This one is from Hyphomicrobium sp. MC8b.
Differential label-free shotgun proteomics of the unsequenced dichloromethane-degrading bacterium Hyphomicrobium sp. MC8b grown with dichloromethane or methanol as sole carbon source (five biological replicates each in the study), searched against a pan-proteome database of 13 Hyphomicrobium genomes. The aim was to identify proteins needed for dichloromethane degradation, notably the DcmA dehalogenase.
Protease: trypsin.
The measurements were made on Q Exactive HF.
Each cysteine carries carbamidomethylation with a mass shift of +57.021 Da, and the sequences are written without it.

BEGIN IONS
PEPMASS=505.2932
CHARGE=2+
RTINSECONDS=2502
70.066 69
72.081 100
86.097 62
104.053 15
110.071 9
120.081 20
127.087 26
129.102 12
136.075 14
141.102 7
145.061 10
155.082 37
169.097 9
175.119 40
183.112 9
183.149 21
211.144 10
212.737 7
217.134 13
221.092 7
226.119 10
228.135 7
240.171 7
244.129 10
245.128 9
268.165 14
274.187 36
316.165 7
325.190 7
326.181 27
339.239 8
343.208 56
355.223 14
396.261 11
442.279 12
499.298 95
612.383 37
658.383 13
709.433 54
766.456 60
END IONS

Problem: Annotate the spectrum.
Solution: 70.066 [imm(P)], 72.081 [imm(V)], 86.097 [imm(L/I)], 127.087 [int GP-28], 141.102 [int PA-28], 145.061 [b2], 155.082 [int GP], 169.097 [int PA], 175.119 [y1], 183.149 [int PL-28], 211.144 [int PL], 226.119 [b3-18], 244.129 [b3], 268.165 [int GPL], 326.181 [y3-17], 343.208 [y3], 355.223 [y7(2+)], 442.279 [y4], 499.298 [y5], 612.383 [y6], 709.433 [y7], 766.456 [y8]

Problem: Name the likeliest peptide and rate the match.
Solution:
1) SGVGPLGVPAR, probability 0.99